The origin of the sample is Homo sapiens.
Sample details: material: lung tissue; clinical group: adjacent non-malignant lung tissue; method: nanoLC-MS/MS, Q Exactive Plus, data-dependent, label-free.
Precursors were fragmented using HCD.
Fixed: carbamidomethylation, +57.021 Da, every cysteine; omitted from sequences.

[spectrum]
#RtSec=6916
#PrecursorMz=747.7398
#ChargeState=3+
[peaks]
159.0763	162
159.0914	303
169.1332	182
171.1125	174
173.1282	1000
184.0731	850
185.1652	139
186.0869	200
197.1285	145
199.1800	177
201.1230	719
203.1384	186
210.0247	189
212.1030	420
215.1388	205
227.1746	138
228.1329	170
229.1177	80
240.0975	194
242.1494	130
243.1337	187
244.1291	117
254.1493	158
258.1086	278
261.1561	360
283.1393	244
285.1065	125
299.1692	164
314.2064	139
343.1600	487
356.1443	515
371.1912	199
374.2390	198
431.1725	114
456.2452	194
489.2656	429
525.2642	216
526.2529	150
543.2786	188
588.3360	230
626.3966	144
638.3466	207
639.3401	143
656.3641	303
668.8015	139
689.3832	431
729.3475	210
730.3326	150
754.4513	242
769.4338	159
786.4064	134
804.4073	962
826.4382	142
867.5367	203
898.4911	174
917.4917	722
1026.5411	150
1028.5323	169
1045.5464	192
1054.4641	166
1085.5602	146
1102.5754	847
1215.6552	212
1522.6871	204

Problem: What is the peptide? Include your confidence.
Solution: SIINDLLEQLGQLDTVDLNK (99%)

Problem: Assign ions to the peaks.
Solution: 261.16 [y(2)], 374.24 [y(3)], 489.27 [y(4)], 588.34 [y(5)], 689.38 [y(6)], 804.41 [y(7)], 917.49 [y(8)], 1045.55 [y(9)], 1102.58 [y(10)], 1215.66 [y(11)], 201.12 [b(2)], 314.21 [b(3)], 543.28 [b(5)], 656.36 [b(6)], 769.43 [b(7)], 898.49 [b(8)], 1026.54 [b(9)], 244.13 [y(2)-NH3], 786.41 [y(7)-H2O], 1028.53 [y(9)-NH3], 1085.56 [y(10)-NH3], 525.26 [b(5)-H2O], 526.25 [b(5)-NH3], 638.35 [b(6)-H2O], 639.34 [b(6)-NH3], 173.13 [a(2)], 171.11 [internal LG], 186.09 [internal GQ], 199.18 [internal II-CO], 215.14 [internal LE-CO], 227.17 [internal II], 228.13 [internal IN], 229.12 [internal DL], 240.10 [internal EQ-H2O], 242.15 [internal QL], 243.13 [internal LE], 258.11 [internal EQ], 299.17 [internal QLG], 343.16 [internal IND], 371.19 [internal LEQ], 456.25 [internal IIND]